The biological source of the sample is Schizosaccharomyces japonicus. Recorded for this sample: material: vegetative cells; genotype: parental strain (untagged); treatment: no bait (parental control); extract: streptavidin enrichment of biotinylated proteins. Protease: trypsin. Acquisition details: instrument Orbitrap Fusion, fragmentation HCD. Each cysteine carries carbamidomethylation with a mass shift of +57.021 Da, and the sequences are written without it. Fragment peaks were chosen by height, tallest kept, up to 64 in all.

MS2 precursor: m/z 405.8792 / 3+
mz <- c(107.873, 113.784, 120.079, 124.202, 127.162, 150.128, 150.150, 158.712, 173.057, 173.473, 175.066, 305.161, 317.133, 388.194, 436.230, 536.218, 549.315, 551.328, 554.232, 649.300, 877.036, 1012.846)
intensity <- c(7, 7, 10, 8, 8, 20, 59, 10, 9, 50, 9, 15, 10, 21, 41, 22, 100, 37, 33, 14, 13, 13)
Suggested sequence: NSHNTILNFR
Conf.: 90%
Share of listed intensity explained: 46%; Backbone bonds with an ion: 3 of 9; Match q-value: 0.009; Protein match: Heat shock protein Pdr13 (ssz1, B6JY51); Position in protein: 66-75; Protein's organism: Schizosaccharomyces japonicus; Precursor neutral mass: 1214.616 Da; Residues the ladder does not order: N1-T5, N8-R10
What each peak is: 549.315 -> y4, 436.230 -> y3, 554.232 -> b5, 536.218 -> b5-H2O, 305.161 -> y2-NH3, 649.300 -> b6-H2O, 120.079 -> F immonium